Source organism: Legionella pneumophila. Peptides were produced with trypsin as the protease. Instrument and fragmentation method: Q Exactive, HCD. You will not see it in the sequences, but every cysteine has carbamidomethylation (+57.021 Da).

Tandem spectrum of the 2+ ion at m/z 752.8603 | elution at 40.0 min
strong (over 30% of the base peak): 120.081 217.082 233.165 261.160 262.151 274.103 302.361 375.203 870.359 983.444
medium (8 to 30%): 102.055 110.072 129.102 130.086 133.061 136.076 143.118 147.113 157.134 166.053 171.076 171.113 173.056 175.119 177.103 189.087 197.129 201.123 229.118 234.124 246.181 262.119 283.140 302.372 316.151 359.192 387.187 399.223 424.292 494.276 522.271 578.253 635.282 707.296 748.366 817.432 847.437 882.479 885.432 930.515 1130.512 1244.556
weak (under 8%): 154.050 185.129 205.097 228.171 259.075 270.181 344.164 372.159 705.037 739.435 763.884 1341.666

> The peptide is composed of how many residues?
It contains 12 residues.

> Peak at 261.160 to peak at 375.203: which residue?
The step is 114.043; asparagine (N) has residue mass 114.043 and matches it.

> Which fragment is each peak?
y1 +R at 175.119, y2 +S at 262.151, y5 +SND at 578.253, y6 +E at 707.296, y7 +Y at 870.359, y8 +I at 983.444, y9 +F at 1130.512, y10 +N at 1244.556, b2 +FL at 261.160, b3 +N at 375.203, b4 +F at 522.271, a2 at 233.165, a4 at 494.276, ES-28 internal at 189.087, ES internal at 217.082, NF-28 internal at 234.124, NF internal at 262.119, immonium E at 102.055, immonium F at 120.081, immonium Y at 136.076

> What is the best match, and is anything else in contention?
#1 FLNFIYESNDSR (99%)

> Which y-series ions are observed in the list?
y1, y2, y5, y6, y7, y8, y9 and y10.

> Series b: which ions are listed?
b2, b3 and b4.

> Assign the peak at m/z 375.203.
The peak at m/z 375.203 belongs to b3, i.e. the first 3 residues (FLN), charge 1+.

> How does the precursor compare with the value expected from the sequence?
Error in ppm: +4.4 (calculated m/z 752.8570).